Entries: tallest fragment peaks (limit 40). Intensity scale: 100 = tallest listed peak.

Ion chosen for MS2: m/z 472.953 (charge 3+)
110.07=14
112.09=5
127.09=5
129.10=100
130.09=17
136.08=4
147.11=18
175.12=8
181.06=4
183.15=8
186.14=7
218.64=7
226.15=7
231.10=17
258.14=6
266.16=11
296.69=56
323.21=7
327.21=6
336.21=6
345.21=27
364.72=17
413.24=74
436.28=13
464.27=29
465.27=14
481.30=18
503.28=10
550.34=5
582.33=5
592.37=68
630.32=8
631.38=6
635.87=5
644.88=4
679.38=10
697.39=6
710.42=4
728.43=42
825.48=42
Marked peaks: 147.11 -> y1, 503.28 -> y4, 631.38 -> y5, 728.43 -> y6, 364.72 -> y6^2, 825.48 -> y7, 413.24 -> y7^2, 327.21 -> b2, 464.27 -> b3, 592.37 -> b4, 296.69 -> b4^2, 345.21 -> b5^2, 635.87 -> b10^2, 129.10 -> y1-H2O, 130.09 -> y1-NH3, 258.14 -> y2-H2O, 710.42 -> y6-H2O, 336.21 -> b5-H2O^2, 186.14 -> a1, 436.28 -> a3, 226.15 -> int KP, 266.16 -> int HK, 323.21 -> int KPP, 550.34 -> int PPKVQ, 582.33 -> int PKVQE, 679.38 -> int PPKVQE, 110.07 -> immonium H, 112.09 -> immonium R-NH3
Shortlist: {"[Carbamidomethyl]-RLHKPPKVQEK": "medium, 70%", "other": "very low, 30%"}

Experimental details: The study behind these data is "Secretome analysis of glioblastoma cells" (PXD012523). Derived from Homo sapiens. The study asks which proteins glioblastoma cells secrete under hypoxia in a PERK-dependent way. Conditioned serum-free media from LN308 cells were collected after 72 h under hypoxia or normoxia, with or without the PERK inhibitor GSK2606414, and analysed by label-free shotgun proteomics. Enzymatic digestion was performed using trypsin. Data were collected with HCD fragmentation on Q Exactive.